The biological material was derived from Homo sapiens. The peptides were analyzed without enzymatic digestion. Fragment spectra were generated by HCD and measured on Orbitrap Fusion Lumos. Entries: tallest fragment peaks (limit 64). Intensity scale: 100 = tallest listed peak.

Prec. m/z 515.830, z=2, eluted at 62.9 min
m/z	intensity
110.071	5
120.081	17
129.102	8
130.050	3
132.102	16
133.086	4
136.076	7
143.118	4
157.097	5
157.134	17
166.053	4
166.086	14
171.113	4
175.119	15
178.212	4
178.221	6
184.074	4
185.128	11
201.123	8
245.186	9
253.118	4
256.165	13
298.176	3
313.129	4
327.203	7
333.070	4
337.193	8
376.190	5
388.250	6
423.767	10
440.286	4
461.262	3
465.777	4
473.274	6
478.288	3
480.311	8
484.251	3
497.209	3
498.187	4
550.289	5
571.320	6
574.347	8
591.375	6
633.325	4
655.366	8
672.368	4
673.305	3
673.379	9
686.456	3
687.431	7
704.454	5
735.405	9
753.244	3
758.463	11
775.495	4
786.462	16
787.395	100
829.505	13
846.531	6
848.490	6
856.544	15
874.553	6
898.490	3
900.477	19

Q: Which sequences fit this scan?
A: {"ALAALIFRR": "near certain"}

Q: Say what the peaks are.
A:
120.081 → immonium F
157.134 → a2
175.119 → y1
185.128 → b2
256.165 → b3
327.203 → b4
388.250 → y6 2+
423.767 → y7 2+
440.286 → b5
461.262 → y3-NH3
478.288 → y3
480.311 → y8 2+
574.347 → y4-NH3
591.375 → y4
687.431 → y5-NH3
704.454 → y5
758.463 → y6-NH3
775.495 → y6
829.505 → y7-NH3
846.531 → y7
856.544 → b8

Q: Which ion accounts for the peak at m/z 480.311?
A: Ion: y8 2+. m/z: 480.311. Corresponds to the last 8 residues (LAALIFRR), charge 2+.

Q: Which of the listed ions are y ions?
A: y1, y3, y4, y5, y6, y7 and y8.